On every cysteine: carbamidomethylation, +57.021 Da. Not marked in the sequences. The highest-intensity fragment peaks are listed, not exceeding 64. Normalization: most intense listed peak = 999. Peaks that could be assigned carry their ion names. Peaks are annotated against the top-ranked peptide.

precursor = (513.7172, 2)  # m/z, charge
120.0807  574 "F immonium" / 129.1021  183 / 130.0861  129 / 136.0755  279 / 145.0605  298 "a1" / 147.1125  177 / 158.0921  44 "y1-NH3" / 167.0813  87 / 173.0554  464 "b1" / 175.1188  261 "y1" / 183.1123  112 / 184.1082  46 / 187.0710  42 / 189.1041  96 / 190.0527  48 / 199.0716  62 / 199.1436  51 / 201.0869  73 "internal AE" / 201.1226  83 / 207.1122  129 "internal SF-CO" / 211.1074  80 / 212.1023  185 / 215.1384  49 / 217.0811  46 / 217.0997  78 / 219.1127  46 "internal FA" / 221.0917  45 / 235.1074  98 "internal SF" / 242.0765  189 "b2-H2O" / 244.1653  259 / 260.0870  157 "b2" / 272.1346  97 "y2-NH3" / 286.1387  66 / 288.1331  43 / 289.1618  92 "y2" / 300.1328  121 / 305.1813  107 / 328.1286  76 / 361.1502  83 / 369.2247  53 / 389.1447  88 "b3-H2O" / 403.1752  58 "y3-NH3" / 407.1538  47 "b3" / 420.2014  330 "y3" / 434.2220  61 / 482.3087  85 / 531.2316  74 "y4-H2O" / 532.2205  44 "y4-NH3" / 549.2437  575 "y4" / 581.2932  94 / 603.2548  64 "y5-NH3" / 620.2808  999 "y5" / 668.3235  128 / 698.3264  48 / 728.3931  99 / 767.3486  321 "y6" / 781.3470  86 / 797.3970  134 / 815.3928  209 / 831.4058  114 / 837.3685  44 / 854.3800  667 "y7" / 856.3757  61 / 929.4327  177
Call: [Carbamyl]-ESFAEMNR - 99%
Mods: carbamylation on the N-terminus
Theoretical neutral mass: 1025.4236 Da
Precursor mass error: -3.7 ppm
Intensity explained: 59%
Bond coverage: 7 of 7
Protein match: Cytochrome c oxidase subunit 4 isoform 1, mitochondrial (COX4I1, P13073)
Organism: Homo sapiens
Neutral mass: 1025.420 Da
Order not fixed by the main ion series: none

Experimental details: The sample is from Homo sapiens. Sample details: run type: fraction series; strain: HEK293; material: cells; dose: 250 µg peptide; fraction: 01. The proteins were cleaved with trypsin. MS/MS fragmentation: HCD.